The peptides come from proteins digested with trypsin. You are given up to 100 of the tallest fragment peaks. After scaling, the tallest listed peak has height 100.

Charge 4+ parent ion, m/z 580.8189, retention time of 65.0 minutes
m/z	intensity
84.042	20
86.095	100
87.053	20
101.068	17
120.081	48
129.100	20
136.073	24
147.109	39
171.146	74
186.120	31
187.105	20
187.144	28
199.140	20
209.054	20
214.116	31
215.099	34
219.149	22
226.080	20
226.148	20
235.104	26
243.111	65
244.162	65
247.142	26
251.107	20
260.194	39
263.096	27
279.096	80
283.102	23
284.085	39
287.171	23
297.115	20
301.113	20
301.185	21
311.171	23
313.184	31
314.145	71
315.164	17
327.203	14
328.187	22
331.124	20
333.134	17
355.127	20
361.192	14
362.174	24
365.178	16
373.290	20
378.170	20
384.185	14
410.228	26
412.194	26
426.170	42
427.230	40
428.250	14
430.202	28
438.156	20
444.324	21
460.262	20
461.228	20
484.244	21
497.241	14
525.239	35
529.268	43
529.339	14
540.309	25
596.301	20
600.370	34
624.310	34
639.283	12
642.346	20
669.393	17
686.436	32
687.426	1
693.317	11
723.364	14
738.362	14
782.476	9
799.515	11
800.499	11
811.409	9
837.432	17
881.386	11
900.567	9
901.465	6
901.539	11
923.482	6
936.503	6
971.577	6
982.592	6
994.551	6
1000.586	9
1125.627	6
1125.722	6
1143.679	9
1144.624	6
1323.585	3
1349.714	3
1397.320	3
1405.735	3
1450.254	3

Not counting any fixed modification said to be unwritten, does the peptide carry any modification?
No, none to report.

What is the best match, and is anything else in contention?
VVYDFVNVIQGDATLNQALIK
Confidence: 0.99

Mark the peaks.
86.095 = imm. L/I | 120.081 = imm. F | 136.073 = imm. Y | 147.109 = y1 | 171.146 = a2 | 187.144 = y3²⁺ | 199.140 = b2 | 260.194 = y2 | 301.113 = internal QGD | 314.145 = internal NQA | 327.203 = internal NVI | 361.192 = internal FVN | 362.174 = internal DFV | 373.290 = y3 | 378.170 = internal VYD | 426.170 = internal YDF | 427.230 = internal LNQA | 444.324 = y4 | 460.262 = internal FVNV | 525.239 = internal VYDF | 624.310 = b5 | 669.393 = y6-NH3 | 686.436 = y6 | 723.364 = b6 | 782.476 = y7-NH3 | 799.515 = y7 | 837.432 = b7 | 900.567 = y8 | 936.503 = b8 | 971.577 = y9 | 1125.627 = y11-H2O | 1143.679 = y11 | 1349.714 = b12

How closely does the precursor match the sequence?
The theoretical m/z is 580.8191, which gives an error of -0.4 ppm.

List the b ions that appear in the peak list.
b2, b5, b6, b7, b8 and b12.

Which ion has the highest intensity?
m/z 86.095, ion imm. L/I, the immonium ion of leucine or isoleucine.